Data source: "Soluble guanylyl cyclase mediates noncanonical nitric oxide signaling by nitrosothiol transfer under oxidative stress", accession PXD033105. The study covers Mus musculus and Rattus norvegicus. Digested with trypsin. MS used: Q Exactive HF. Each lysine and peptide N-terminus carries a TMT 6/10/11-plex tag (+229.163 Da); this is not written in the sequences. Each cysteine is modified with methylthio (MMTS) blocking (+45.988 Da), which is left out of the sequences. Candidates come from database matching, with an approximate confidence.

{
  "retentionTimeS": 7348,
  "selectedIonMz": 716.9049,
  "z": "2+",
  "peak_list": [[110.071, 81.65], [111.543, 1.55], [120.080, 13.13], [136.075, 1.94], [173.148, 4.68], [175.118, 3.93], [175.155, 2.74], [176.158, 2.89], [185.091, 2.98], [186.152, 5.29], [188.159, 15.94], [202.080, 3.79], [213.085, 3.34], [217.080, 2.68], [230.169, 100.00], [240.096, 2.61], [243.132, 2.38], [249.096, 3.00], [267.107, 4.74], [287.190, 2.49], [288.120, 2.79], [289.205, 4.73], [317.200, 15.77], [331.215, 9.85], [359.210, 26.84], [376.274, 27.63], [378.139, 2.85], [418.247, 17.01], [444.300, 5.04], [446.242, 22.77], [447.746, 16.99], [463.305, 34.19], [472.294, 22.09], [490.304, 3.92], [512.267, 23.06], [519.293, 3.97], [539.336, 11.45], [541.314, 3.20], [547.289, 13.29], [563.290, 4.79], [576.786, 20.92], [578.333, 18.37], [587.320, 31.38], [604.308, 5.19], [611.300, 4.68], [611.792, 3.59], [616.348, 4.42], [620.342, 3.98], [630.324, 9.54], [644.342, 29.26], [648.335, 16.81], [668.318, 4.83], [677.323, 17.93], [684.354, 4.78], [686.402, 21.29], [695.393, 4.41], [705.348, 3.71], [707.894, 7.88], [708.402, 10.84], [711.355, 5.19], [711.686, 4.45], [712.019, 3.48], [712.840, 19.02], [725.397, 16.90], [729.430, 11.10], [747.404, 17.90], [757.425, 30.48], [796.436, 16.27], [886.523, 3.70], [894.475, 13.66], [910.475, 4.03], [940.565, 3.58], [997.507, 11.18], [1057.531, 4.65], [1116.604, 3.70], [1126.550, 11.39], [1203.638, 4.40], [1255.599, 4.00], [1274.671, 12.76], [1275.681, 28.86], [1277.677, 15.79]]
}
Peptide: SETTVFYK (confidence 0.99)
Formula: C61[13C]8H107N11[15N]2O19
Calculated monoisotopic mass: 1431.8015 Da
Precursor error: -4.4 ppm
Share of listed intensity explained: 34%
Bond coverage: 7 of 7
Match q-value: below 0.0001
Organism: Rattus norvegicus
Order not shown by the fragments: none
Peak annotations: 120.08 imm. F | 136.08 imm. Y | 230.17 tag ion | 289.21 a1 | 317.20 b1 | 376.27 y1 | 418.25 a2 | 446.24 b2 | 519.29 a3 | 539.34 y2 | 547.29 b3 | 620.34 a4 | 630.32 b4-H2O | 648.34 b4 | 686.40 y3 | 707.89 prec-H2O++ | 708.40 prec-H2O++ isotope | 747.40 b5 | 886.52 y5 | 894.48 b6 | 1057.53 b7 | 1116.60 y7